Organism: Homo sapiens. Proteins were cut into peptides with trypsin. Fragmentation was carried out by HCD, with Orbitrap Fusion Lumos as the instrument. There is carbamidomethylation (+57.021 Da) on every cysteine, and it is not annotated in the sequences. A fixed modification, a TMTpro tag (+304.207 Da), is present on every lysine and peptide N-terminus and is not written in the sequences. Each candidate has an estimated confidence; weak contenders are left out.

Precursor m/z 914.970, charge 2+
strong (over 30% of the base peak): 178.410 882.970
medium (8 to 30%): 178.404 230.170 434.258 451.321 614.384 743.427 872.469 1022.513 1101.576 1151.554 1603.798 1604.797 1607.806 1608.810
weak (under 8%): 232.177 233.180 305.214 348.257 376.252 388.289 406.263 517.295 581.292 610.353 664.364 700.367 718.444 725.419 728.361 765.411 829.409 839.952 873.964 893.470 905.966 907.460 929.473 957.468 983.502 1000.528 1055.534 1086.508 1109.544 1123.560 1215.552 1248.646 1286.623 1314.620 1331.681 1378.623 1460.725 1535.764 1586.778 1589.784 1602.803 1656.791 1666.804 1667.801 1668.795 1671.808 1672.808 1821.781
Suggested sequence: EM[Oxidation]FTQEEYK, 0.99
Modifications: oxidation on M2 | Elemental formula: C69[13C]14H127N13[15N]4O26S | Share of listed intensity explained: 57% | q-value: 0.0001 | Protein match: UPF0489 protein C5orf22 (C5orf22, Q49AR2) | Position in protein: 265-273 | Taxon: Homo sapiens | Observed mass: 1827.925 Da | Order taken from the database: none
Fragment matches:
tag ion: 305.214
a_1: 406.263
b_1: 434.258
y_1: 451.321
b_2-CH4SO: 517.295
b_2: 581.292
y_2: 614.384
b_3-CH4SO: 664.364
a_3: 700.367
y_3-H2O: 725.419
b_3: 728.361
y_3: 743.427
b_4-CH4SO: 765.411
b_4: 829.409
y_4: 872.469
precursor-CH4SO++: 882.970
b_5-CH4SO: 893.470
precursor-H2O++: 905.966
a_5: 929.473
b_5: 957.468
y_5-NH3: 983.502
y_5: 1000.528
b_6-CH4SO: 1022.513
b_6: 1086.508
y_6: 1101.576
b_7-CH4SO: 1151.554
b_7: 1215.552
y_7: 1248.646
b_8-CH4SO: 1314.620
y_8-CH4SO: 1331.681
b_8: 1378.623